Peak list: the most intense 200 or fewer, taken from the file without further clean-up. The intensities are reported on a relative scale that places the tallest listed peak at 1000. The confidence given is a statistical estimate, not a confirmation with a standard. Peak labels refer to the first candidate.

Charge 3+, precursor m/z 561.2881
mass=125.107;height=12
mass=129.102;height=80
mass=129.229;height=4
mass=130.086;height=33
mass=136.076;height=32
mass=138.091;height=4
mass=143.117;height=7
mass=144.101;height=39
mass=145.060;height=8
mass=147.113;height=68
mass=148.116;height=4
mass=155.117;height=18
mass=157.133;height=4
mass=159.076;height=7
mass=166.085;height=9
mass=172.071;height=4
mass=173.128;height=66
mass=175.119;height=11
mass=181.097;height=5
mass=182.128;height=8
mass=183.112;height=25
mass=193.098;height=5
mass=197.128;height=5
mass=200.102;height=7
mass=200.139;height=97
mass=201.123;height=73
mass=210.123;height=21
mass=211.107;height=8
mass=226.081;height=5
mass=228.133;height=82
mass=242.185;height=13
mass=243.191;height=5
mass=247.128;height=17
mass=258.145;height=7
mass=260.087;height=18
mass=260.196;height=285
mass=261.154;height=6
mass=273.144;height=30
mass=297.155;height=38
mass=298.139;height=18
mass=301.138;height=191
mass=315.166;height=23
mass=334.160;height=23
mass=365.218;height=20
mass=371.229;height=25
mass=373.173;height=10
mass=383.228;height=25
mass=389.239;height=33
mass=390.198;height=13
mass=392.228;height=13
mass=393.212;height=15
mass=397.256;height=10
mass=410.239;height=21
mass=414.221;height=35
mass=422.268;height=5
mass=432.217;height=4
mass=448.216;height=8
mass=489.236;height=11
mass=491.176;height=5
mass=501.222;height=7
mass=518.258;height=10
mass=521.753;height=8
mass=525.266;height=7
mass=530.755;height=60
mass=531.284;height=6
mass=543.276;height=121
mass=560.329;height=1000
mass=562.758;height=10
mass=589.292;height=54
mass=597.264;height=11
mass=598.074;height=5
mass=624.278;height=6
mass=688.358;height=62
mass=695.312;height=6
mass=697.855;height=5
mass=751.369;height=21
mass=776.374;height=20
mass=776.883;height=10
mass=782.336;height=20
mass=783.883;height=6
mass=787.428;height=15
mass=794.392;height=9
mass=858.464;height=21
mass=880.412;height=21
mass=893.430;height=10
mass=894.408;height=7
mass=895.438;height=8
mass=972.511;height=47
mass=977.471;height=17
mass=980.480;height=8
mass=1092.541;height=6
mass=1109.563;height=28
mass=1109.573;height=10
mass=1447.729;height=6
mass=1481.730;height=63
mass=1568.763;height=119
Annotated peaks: 147.11 (y1 +K) | 390.20 (y3 +NE) | 518.26 (y4 +Q) | 589.29 (y5 +A) | 688.36 (y6 +V) | 787.43 (y7 +V) | 858.46 (y8 +A) | 972.51 (y9 +N) | 1109.57 (y10 +H) | 697.86 (y12 2+ +D(+57.02)L) | 1481.73 (y13 +S) | 1568.76 (y14 +S) | 201.12 (b2 +LS) | 448.22 (b8 2+) | 129.10 (y1-H2O) | 130.09 (y1-NH3) | 258.15 (y2-H2O) | 373.17 (y3-NH3) | 1092.54 (y10-NH3) | 776.37 (y14-NH3 2+) | 183.11 (b2-H2O) | 977.47 (b9-NH3) | 489.24 (b9-NH3 2+) | 173.13 (a2) | 148.12 (y1 isotope)
Leading candidate: LSSD(+57.02)LHNAVVAQNEK [moderate, 70%]

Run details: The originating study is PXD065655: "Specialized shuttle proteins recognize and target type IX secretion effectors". The origin of the sample is Flavobacterium johnsoniae. Proteolysis was carried out with trypsin. Instrument used: Q Exactive Plus. Note that fragments of known charge are reported as if singly charged.